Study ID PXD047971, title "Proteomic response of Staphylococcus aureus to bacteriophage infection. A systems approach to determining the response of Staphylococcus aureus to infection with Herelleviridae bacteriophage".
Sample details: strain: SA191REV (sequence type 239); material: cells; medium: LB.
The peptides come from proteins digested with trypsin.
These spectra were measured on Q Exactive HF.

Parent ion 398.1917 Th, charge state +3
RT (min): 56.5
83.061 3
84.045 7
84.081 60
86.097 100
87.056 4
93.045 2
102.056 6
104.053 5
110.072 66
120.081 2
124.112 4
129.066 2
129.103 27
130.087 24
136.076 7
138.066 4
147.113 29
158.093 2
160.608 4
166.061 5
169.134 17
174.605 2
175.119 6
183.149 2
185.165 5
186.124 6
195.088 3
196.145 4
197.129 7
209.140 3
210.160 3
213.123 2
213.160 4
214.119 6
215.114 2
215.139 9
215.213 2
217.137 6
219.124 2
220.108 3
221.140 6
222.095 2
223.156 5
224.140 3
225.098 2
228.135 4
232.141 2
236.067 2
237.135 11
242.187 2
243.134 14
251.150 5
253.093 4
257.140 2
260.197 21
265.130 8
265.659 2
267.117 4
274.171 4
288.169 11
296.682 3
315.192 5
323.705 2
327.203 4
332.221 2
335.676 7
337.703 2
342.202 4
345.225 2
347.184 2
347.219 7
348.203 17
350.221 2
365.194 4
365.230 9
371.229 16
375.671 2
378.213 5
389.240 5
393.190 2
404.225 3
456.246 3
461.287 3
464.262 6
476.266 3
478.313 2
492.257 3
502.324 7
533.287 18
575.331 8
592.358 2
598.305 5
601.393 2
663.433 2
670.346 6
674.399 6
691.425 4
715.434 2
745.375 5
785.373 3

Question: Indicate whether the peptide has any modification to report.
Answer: No, nothing to report.

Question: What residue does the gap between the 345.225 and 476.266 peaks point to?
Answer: That is a gap of 131.041, so it matches methionine (M) (residue mass 131.040).

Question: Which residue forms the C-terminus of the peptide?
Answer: R, arginine.

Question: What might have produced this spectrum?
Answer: LMYDHGMIGR
Probability: 0.99
Not ruled out: nothing close

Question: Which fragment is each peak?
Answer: immonium L/I 86.097 | immonium M 104.053 | immonium H 110.072 | immonium Y 136.076 | y1-17 158.093 | y1 175.119 | y2-17 215.114 | a2 217.137 | y2 232.141 | y6^2+ 335.676 | y3 345.225 | y7^2+ 393.190 | y4 476.266 | y5 533.287 | y6 670.346 | y7 785.373
Apparently also in the isolation window: KVHINVIEIK (3+, m/z 398.25): y1 147.113 | y2 260.197 | b3 365.230 | y3 389.240 | b4 478.313 | y4 502.324 | b5 592.358 | y5 601.393 | b6 691.425 | y6 715.434